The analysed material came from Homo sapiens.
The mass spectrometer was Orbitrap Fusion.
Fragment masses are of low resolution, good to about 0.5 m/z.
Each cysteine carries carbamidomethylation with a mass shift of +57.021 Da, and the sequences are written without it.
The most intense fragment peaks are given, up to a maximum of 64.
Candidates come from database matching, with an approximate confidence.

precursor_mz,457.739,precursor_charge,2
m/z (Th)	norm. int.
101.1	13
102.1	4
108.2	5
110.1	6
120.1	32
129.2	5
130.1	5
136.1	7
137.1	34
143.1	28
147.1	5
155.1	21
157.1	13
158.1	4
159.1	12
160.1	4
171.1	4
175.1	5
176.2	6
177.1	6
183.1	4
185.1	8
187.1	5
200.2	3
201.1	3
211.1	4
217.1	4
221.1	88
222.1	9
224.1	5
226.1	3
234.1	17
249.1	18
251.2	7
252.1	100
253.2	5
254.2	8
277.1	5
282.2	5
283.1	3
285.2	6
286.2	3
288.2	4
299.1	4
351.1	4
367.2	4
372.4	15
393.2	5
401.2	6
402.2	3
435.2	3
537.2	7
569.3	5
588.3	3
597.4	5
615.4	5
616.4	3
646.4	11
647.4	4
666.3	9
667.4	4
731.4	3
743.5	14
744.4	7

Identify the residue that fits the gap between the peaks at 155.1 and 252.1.
They sit 97.0 apart, and that matches proline (P) (residue mass 97.1).

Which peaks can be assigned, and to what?
y1 +K[Label:13C(6)15N(2)] = 155.1, y2 +P = 252.1, y3 +D = 367.2, y5 +GI = 537.2, y6 +E = 666.3, b2 +TF = 249.1, b4 +EG = 435.2, y1-H2O = 137.1, y2-H2O = 234.1, a2 = 221.1, imm(F) = 120.1, y6 isotope = 667.4

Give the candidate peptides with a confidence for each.
TFEGIDPK[Label:13C(6)15N(2)]
Estimated probability: 99%

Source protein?
Rab GDP dissociation inhibitor beta (GDI2, P50395), residues 157 to 164.

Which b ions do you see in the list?
b2 and b4.

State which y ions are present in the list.
y1, y2, y3, y5 and y6.

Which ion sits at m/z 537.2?
m/z 537.2 is due to y5, that is, the last 5 residues (GIDPK), charge 1+.